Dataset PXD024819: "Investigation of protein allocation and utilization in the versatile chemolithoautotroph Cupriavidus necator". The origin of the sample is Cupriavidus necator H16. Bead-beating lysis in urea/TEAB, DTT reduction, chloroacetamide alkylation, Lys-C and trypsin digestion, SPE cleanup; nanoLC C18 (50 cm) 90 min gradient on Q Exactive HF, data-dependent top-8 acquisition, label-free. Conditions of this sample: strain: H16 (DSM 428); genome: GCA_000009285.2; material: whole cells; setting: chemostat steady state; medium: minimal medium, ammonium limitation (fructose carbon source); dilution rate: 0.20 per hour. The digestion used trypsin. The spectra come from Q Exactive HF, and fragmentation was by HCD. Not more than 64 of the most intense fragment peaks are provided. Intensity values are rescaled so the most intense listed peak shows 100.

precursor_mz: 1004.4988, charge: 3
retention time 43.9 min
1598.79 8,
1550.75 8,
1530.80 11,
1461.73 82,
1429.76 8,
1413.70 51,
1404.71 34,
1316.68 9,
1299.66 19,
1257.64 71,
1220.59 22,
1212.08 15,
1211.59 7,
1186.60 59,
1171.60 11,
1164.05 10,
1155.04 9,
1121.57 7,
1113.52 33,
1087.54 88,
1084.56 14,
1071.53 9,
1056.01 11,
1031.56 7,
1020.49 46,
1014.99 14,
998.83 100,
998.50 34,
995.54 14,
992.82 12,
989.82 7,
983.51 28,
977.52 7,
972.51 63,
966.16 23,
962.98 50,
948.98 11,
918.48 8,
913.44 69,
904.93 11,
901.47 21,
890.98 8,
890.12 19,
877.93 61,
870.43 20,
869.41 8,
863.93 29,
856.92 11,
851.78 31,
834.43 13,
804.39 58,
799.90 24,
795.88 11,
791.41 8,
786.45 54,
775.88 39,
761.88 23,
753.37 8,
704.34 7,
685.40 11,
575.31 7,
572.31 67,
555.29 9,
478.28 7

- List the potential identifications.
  {"DLDDGRVVITSQNHGFAVDADTLPSNVR": "confident"}

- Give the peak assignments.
  - 998.83: precursor-NH3+++
- 1087.54: y10+
- 1461.73: y14+
- 1257.64: y12+
- 913.44: b17++
- 572.31: y5+
- 972.51: y9+
- 877.93: b16++
- 1186.60: y11+
- 804.39: b15++
- 786.45: y7+
- 1413.70: b13+
- 962.98: b18++
- 1020.49: b19++
- 775.88: b14++
- 998.50: precursor-H2O+++
- 1404.71: y13+
- 1113.52: b21++
- 983.51: b9+
- 799.90: y15++
- 966.16: y27+++
- 1220.59: b23++
- 901.47: y8+
- 870.43: b8+
- 890.12: y25+++
- 1299.66: b12+
- 1212.08: b23-NH3++
- 1084.56: b10+
- 1014.99: y19++
- 685.40: y6+
- 856.92: y16++
- 904.93: b17-NH3++
- 1171.60: b11+
- 795.88: b15-NH3++
- 1056.01: b20++
- 1164.05: b22++
- 555.29: y5-NH3+
- 1155.04: b22-H2O++
- 1071.53: y20++
- 869.41: b16-NH3++
- 1550.75: b14+
- 1598.79: y15+
- 1211.59: b23-H2O++
Likely interfering peptide: VQLHTNQGVITIELDAEK (2+, m/z 1004.54): b4+ 478.28, y5+ 575.31, y6+ 704.34, y8+ 918.48, b9+ 977.52, y9+ 1031.56, y13+ 1429.76, y14+ 1530.80